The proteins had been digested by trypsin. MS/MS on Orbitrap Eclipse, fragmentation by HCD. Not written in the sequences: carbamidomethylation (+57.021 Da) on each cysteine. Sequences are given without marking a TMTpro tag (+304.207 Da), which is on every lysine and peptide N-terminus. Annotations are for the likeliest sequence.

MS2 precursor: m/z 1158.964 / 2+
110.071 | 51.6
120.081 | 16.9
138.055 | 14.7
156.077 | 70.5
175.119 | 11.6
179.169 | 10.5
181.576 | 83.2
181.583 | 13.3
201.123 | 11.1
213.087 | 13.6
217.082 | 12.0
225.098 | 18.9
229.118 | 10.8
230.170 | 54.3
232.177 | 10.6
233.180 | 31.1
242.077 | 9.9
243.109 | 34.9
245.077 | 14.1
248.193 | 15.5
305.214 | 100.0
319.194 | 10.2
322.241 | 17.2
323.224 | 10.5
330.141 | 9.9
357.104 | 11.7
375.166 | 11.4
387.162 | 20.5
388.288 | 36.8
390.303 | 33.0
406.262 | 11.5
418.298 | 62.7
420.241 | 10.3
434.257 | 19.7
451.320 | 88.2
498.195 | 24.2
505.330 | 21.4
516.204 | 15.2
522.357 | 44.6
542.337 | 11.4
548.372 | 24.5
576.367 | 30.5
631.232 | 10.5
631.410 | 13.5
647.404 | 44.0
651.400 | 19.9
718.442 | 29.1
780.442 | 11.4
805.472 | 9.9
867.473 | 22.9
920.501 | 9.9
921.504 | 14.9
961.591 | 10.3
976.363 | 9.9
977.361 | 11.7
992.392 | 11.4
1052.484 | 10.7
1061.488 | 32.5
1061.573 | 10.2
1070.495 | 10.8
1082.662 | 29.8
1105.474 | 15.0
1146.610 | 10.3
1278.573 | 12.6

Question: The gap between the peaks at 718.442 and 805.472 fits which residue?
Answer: Observed 87.030, residue mass 87.032, matched to serine (S).

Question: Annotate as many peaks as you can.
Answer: H immonium at 110.071, F immonium at 120.081, y1 at 156.077, y2-H2O at 225.098, y2 at 243.109, tag ion at 305.214, y3 at 330.141, y4 at 387.162, a1 at 390.303, b1 at 418.298, y5-H2O at 498.195, b2 at 505.330, y5 at 516.204, a3 at 548.372, b3 at 576.367, y6 at 631.232, b4 at 647.404, b5 at 718.442, b6 at 805.472, b7 at 920.501, y9-H3PO4 at 976.363, y9-H3PO4 M+1 at 977.361

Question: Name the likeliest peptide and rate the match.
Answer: ISAAASDS(+79.97)GVES(+79.97)FDEGSSH
P(correct): 0.99

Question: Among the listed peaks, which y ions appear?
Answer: y1, y2, y3, y4, y5 and y6.

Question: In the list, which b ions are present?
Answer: b1, b2, b3, b4, b5, b6 and b7.

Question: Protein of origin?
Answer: Epidermal growth factor receptor kinase substrate 8 (Eps8, Q08509), residues 803 to 821.

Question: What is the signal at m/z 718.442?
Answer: m/z 718.442: b5, the first 5 residues (ISAAA), charge 1+.